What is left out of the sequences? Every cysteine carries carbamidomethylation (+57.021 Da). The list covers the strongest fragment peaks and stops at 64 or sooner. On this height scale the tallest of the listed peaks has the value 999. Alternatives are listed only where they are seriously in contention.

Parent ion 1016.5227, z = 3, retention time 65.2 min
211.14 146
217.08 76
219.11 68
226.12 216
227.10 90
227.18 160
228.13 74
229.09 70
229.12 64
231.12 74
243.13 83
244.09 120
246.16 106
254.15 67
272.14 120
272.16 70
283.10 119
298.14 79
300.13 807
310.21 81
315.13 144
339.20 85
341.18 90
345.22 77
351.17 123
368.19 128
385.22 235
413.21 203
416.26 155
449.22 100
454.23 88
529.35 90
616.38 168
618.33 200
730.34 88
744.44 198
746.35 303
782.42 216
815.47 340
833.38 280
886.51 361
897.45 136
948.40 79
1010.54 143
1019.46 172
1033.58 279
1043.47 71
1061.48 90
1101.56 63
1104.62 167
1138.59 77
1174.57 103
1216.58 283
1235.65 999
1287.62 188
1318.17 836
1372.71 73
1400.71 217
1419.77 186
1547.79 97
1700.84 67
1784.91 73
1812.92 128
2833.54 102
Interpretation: ANNIPFTEVERLEDAIPQLDVLYMTR
How sure: 90%
Molecular formula: C135H215N35O43S; Calculated mass: 3046.5434 Da; Cleavages seen: 8 of 25; Protein match: Aspartate carbamoyltransferase (pyrB, A0AAQ2UB41); Residues: 200-225; Taxon: Roseburia intestinalis; Observed mass: 3046.546 Da; Residues the ladder does not order: A1-N3, P5-D14, A15-I16, V21-R26
Peak annotations:
211.14 146 ?
217.08 76 ?
219.11 68 ?
226.12 216 ?
227.10 90 ?
227.18 160 ?
228.13 74 ?
229.09 70 ?
229.12 64 ?
231.12 74 ?
243.13 83 ?
244.09 120 ?
246.16 106 ?
254.15 67 ?
272.14 120 a3
272.16 70 ?
283.10 119 b3-17
298.14 79 ?
300.13 807 b3
310.21 81 ?
315.13 144 ?
339.20 85 int IPQ
341.18 90 ?
345.22 77 ?
351.17 123 ?
368.19 128 ?
385.22 235 a4
413.21 203 b4
416.26 155 ?
449.22 100 ?
454.23 88 int PQLD
529.35 90 ?
616.38 168 ?
618.33 200 y10^2
730.34 88 ?
744.44 198 ?
746.35 303 ?
782.42 216 y6
815.47 340 ?
833.38 280 ?
886.51 361 ?
897.45 136 y7
948.40 79 ?
1010.54 143 y8
1019.46 172 ?
1033.58 279 ?
1043.47 71 ?
1061.48 90 ?
1101.56 63 ?
1104.62 167 ?
1138.59 77 y9
1174.57 103 ?
1216.58 283 ?
1235.65 999 y10
1287.62 188 ?
1318.17 836 y22^2
1372.71 73 ?
1400.71 217 ?
1419.77 186 y12
1547.79 97 ?
1700.84 67 ?
1784.91 73 a16
1812.92 128 b16
2833.54 102 ?

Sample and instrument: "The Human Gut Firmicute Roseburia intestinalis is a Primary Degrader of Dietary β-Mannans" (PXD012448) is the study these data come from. Sample from Roseburia intestinalis L1-82. Recorded for this sample: strain: L1-82; genome: PRJNA30005; medium: YCFA with 0.5% glucose; time: mid-exponential phase. Protease used: trypsin. Fragmentation: HCD; instrument: Q Exactive.